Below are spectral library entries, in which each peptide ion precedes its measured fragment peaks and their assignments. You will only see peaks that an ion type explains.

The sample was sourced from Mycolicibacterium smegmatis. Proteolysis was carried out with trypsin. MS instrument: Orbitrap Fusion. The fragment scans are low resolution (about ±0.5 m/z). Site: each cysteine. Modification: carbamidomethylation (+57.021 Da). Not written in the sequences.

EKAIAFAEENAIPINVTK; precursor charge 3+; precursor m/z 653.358
120.19	80	imm F
129.12	253	y1-H2O
147.10	166	y1
240.22	136	b2-H2O
248.16	64	y2
258.14	157	b2
329.20	130	b3
424.30	226	b4-H2O
461.27	132	y4
513.23	75	b5
574.32	78	y5
644.57	105	b12²⁺
671.45	999	y6
672.41	284	y6 isotope
723.47	151	y13²⁺
784.52	91	y7
855.43	62	y8
860.48	97	b8
969.47	59	y9
1174.62	113	b11
1175.61	71	b11 isotope
How sure: 99%

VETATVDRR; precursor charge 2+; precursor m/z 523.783
175.15	999	y1
201.11	724	a2
229.15	588	b2
312.18	108	b3-H2O
313.24	262	y2-H2O
330.16	256	b3
331.22	821	y2
359.24	124	y6²⁺
401.28	224	b4
409.87	912	y7²⁺
474.15	761	y8²⁺
514.95	446	precursor-H2O²⁺
629.36	335	y5-NH3
630.44	74	y5-NH3 isotope
646.43	136	y5
700.39	205	y6-NH3
800.43	207	y7-H2O
801.46	578	y7-NH3
802.45	199	y7-NH3 isotope
818.52	155	y7
819.51	84	y7 isotope
872.46	93	b8
929.54	40	y8-H2O
930.45	170	y8-NH3
931.42	54	y8-NH3 isotope
How sure: 99%